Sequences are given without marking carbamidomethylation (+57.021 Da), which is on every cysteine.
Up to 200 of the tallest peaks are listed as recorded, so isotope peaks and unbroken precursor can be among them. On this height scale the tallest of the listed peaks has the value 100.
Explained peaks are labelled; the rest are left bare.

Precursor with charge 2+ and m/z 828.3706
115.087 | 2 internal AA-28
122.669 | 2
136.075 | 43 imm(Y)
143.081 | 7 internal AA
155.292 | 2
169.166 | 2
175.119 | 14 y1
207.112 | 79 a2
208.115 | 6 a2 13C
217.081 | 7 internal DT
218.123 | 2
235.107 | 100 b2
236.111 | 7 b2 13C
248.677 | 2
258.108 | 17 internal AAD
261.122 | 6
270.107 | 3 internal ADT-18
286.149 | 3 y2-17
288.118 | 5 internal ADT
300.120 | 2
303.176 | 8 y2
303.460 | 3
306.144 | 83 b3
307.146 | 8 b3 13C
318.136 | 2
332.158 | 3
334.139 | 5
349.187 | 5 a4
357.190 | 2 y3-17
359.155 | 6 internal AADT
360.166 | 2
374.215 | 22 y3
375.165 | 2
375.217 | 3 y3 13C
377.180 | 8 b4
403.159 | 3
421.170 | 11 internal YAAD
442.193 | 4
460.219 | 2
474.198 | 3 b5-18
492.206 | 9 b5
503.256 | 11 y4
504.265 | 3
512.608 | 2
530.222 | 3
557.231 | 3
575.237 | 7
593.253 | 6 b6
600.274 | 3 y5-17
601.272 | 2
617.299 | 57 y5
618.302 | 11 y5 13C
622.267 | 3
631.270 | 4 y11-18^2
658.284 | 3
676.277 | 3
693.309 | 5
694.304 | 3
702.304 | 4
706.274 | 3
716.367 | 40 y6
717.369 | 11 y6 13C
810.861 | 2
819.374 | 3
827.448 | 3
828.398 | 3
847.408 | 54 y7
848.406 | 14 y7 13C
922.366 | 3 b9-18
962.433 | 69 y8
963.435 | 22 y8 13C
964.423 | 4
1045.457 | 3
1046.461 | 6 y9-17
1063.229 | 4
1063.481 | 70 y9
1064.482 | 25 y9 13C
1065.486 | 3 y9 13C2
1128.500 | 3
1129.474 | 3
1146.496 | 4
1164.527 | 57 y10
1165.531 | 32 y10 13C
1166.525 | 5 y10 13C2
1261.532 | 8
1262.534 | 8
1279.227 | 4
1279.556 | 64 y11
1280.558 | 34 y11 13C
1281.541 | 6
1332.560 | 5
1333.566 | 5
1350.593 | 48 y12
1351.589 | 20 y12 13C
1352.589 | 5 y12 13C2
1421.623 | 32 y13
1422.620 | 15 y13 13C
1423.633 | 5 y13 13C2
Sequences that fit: {"AYAADTTDMVNEAQR": "confident"}
Modified residues: none; Molecular formula: C67H106N20O27S; Bond coverage: 13 of 14; Protein's organism: Bacillus atrophaeus; Measured neutral mass: 1654.727 Da

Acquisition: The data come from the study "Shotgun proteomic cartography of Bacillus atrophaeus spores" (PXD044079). Species sampled: Bacillus atrophaeus ATCC 9372. Sample conditions: strain: ATCC 9372; material: spores; extract: SDS-PAGE single band, trypsin digest. The peptides result from digestion with trypsin. The measurements were made on Q Exactive HF.